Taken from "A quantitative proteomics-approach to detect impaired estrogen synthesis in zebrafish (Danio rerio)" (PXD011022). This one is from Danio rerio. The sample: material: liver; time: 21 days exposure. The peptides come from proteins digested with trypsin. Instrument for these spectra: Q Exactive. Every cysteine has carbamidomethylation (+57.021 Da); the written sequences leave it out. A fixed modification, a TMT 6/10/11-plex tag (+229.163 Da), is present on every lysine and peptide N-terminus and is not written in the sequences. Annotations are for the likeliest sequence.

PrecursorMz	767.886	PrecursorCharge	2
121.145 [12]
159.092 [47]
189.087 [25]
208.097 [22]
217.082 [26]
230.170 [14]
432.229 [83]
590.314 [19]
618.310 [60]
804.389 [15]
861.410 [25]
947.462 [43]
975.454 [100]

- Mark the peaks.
  432.229 is b2, 618.310 is b3, 804.389 is b4, 861.410 is b5, 975.454 is b6, 590.314 is a3, 947.462 is a6, 189.087 is int TD-CO, 217.082 is int TD, 159.092 is Imm-W, 230.170 is tag ion

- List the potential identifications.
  {"SDWWGNLVTDL": "99%"}

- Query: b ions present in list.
  b2, b3, b4, b5 and b6.

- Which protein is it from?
  pancreatic elastase II (ela2, F1Q5I4), residues 186 to 196.